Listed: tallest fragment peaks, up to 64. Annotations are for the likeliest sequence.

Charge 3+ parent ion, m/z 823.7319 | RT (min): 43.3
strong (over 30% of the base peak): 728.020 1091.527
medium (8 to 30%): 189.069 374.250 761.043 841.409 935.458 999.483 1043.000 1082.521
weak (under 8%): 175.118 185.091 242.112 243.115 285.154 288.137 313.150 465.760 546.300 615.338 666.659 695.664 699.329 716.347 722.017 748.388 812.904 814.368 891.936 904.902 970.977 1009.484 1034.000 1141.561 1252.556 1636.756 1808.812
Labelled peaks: y1+ +R at 175.118, y3+ +KA at 374.250, y5+ +GD at 546.300, y8++ +LRD at 465.760, y11++ +AVE at 615.338, y13++ +HE at 748.388, y14++ +E at 812.904, y15++ +G at 841.409, y16++ +T at 891.936, y17++ +S at 935.458, y18++ +A at 970.977, y19++ +G at 999.483, y20++ +S at 1043.000, y21++ +P at 1091.527, y21+++ at 728.020, y22+++ +V at 761.043, b2+ +GM at 189.069, b3+ +V at 288.137, y20-H2O++ at 1034.000, y21-H2O++ at 1082.521, int(PS) at 185.091, int(PSG) at 242.112, int(PSGA) at 313.150
Likeliest peptide: GMVPSGASTGEHEAVELRDGDKAR
Assignment confidence: 0.99
Molecular formula: C100H165N33O38S
Theoretical neutral mass: 2468.1714 Da
Share of listed intensity explained: 88%
Backbone bonds with an ion: 15 of 23
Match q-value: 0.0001
Observed mass: 2468.174 Da
Order not shown by the fragments: G1-M2, H12-E13, A14-E16, L17-D19, G20-D21, K22-A23

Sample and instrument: For digestion, trypsin was used.